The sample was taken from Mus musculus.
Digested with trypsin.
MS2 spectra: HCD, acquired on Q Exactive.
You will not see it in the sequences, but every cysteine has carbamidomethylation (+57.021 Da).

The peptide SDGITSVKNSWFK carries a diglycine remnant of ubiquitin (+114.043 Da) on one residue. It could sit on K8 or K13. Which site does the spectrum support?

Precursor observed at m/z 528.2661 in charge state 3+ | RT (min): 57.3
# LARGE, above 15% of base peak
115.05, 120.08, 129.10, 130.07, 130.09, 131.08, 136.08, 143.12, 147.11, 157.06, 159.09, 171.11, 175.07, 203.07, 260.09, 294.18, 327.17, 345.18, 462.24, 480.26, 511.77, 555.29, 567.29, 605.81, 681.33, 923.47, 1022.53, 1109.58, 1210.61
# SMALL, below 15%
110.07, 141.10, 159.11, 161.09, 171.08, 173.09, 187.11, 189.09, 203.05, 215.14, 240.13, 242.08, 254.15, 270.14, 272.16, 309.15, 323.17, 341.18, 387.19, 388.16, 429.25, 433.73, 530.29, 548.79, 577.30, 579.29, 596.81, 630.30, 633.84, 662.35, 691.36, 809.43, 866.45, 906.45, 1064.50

K8 accounts for y1 at 147.11, y2 at 294.18 and y4 at 567.29, which K13 cannot do. The residue carrying it is K8: SDGITSVK(+114.04)NSWFK.

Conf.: 0.99
Peak annotations:
147.11	y1
294.18	y2
480.26	y3
567.29	y4
681.33	y5
923.47	y6
462.24	y6++
1022.53	y7
511.77	y7++
1109.58	y8
555.29	y8++
1210.61	y9
605.81	y9++
662.35	y10++
203.07	b2
260.09	b3
129.10	y1-H2O
130.09	y1-NH3
906.45	y6-NH3
596.81	y9-H2O++
242.08	b3-H2O
175.07	a2
143.12	int. GI-CO
159.11	int. SV-CO
161.09	int. TS-CO
171.08	int. TS-H2O
171.11	int. GI
187.11	int. SV
189.09	int. TS
215.14	int. IT
254.15	int. GIT-H2O
272.16	int. GIT
387.19	int. DGIT
388.16	int. NSW
530.29	int. TSVK(+114.04)
630.30	int. K(+114.04)NSW
120.08	imm F
159.09	imm W